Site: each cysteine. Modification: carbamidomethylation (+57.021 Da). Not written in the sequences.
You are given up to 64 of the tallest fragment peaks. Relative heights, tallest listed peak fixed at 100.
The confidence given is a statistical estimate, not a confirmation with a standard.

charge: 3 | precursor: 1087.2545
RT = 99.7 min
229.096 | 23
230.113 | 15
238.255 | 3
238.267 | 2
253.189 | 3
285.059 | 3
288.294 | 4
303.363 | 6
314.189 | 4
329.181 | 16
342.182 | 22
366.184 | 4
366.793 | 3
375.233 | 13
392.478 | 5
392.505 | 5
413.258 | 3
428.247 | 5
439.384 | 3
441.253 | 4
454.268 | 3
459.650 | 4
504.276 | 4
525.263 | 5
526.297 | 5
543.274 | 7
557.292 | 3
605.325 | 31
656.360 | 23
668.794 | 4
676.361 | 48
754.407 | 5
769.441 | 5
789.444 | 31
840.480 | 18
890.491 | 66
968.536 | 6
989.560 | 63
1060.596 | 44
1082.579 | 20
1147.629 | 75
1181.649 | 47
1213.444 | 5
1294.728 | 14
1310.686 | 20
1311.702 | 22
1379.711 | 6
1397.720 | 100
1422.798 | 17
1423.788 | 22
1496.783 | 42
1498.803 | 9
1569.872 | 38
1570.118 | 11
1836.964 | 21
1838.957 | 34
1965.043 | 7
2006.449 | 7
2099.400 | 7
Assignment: TGAVVDILAQNVIQPMLVSYSAVTLATETVR 99%
Molecular formula: C144H243N37O46S
Monoisotopic mass: 3258.7534 Da
Mass error: -3.6 ppm
Backbone bonds with an ion: 24 of 30
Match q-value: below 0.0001
Species: Schistosoma mansoni
Neutral mass: 3258.742 Da
Peak labels: 230.113 b(3); 329.181 b(4); 342.182 internal PML; 375.233 y(3); 428.247 b(5); 441.253 internal PMLV; 504.276 y(4); 525.263 b(6)-H2O; 543.274 b(6); 605.325 y(5); 656.360 b(7); 676.361 y(6); 769.441 b(8); 789.444 y(7); 840.480 b(9); 890.491 y(8); 968.536 b(10); 989.560 y(9); 1060.596 y(10); 1082.579 b(11); 1147.629 y(11); 1181.649 b(12); 1294.728 b(13); 1310.686 y(12); 1379.711 y(13)-H2O; 1397.720 y(13); 1422.798 b(14); 1496.783 y(14)

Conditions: Biological source: Schistosoma mansoni. Recorded for this sample: material: esophageal fragment of adult worm; time: adult, 45 days after mouse infection. The sample was digested using trypsin. Measured on Q Exactive HF.